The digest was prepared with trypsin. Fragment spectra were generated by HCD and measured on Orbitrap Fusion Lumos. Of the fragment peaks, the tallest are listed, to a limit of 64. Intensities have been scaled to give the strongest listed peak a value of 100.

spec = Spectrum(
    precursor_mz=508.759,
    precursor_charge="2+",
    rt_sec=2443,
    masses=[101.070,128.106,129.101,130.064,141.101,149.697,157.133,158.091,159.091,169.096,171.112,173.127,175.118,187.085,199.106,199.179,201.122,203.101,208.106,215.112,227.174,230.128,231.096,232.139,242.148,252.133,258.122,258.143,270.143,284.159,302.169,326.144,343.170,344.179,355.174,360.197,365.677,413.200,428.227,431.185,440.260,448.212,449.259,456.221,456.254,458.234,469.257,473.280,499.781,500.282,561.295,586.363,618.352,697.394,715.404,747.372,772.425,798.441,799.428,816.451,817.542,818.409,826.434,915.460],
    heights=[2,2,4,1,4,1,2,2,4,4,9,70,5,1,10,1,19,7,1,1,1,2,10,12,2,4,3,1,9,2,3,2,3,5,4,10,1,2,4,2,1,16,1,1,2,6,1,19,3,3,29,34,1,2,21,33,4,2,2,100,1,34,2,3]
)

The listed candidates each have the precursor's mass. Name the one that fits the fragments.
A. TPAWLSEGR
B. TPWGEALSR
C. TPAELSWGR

Answer: A, TPAWLSEGR. The b and y ions that match come to 11 for A, 5 for B and 8 for C.

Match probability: 0.99
Fragment assignments:
mz,ion
175.118,y1
232.139,y2
448.212,y4
561.295,y5
747.372,y6
818.409,y7
915.460,y8
458.234,y8++
199.106,b2
270.143,b3
456.221,b4
158.091,y1-NH3
215.112,y2-NH3
343.170,y3-H2O
431.185,y4-NH3
365.677,y6-NH3++
252.133,b3-H2O
171.112,a2
242.148,a3
428.227,a4
355.174,internal PAW
159.091,W immonium